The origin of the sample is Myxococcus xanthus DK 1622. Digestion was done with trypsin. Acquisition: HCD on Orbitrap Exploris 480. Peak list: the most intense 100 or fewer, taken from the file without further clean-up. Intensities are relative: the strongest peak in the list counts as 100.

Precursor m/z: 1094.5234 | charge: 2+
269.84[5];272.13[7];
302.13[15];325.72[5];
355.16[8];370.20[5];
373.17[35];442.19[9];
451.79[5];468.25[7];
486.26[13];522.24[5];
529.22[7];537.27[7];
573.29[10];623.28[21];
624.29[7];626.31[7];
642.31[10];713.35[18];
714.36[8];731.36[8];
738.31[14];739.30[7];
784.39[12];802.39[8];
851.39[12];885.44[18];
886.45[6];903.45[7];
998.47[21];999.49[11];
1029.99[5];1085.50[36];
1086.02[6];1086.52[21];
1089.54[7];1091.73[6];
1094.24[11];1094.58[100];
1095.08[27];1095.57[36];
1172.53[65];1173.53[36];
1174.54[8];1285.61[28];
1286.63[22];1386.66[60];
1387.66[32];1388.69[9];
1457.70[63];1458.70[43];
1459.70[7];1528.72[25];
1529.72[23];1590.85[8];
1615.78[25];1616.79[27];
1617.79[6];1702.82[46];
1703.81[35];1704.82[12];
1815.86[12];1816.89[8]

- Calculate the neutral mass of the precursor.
  2187.032 Da [(m/z − 1.00728) × 2].

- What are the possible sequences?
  {"TAEALSSAATLSSFLDTTMDR": "high"}

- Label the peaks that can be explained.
  int. AEA 272.13, b3+ 302.13, b4-H2O+ 355.16, b4+ 373.17, b5-H2O+ 468.25, b5+ 486.26, y4+ 522.24, b6+ 573.29, y5+ 623.28, b7-H2O+ 642.31, b8-H2O+ 713.35, b8-H2O+ M+1 714.36, b8+ 731.36, y6+ 738.31, b9-H2O+ 784.39, b9+ 802.39, y7+ 851.39, b10-H2O+ 885.44, b10+ 903.45, y8+ 998.47, y19-H2O++ 999.49, y9+ 1085.50, precursor-NH3++ 1086.02, y10+ 1172.53, y10+ M+1 1173.53, y10+ M+2 1174.54, y11+ 1285.61, y12+ 1386.66, y12+ M+1 1387.66, y13+ 1457.70, y13+ M+1 1458.70, y13+ M+2 1459.70, y14+ 1528.72, y14+ M+1 1529.72, y15+ 1615.78, y15+ M+1 1616.79, y15+ M+2 1617.79, y16+ 1702.82, y17+ 1815.86